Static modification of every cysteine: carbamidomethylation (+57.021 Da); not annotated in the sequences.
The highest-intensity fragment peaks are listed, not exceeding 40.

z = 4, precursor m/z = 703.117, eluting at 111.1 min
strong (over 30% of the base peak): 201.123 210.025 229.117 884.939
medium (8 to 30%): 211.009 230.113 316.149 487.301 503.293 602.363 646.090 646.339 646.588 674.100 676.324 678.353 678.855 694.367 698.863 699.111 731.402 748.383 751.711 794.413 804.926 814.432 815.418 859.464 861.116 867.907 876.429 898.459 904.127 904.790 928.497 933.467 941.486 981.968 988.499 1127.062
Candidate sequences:
1. VESLKEELICLKQNHEQEVNTLR	50%
2. VESLKEELLCLKQNHEQEVNTLR	50%
Neutral mass: 2808.439 Da
Interpreted peaks, assuming the first:
m/z 201.123: a2
m/z 229.117: b2
m/z 316.149: b3
m/z 503.293: y4
m/z 602.363: y5
m/z 646.090: y21⁴⁺
m/z 646.339: y21⁴⁺ isotope
m/z 646.588: y21⁴⁺ 2nd isotope
m/z 678.353: y22⁴⁺
m/z 698.863: precursor-NH3⁴⁺
m/z 699.111: precursor-NH3⁴⁺ isotope
m/z 731.402: y6
m/z 748.383: y12²⁺
m/z 751.711: y18³⁺
m/z 794.413: y19³⁺
m/z 804.926: y13²⁺
m/z 815.418: b7
m/z 859.464: y7
m/z 861.116: y21³⁺
m/z 876.429: y14-NH3²⁺
m/z 884.939: y14²⁺
m/z 904.127: y22³⁺
m/z 928.497: b8
m/z 941.486: y15²⁺
m/z 988.499: y8
m/z 1127.062: y18²⁺

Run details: Species in the dataset: Homo sapiens and Mus musculus. The digestion used trypsin. Recorded on Q Exactive.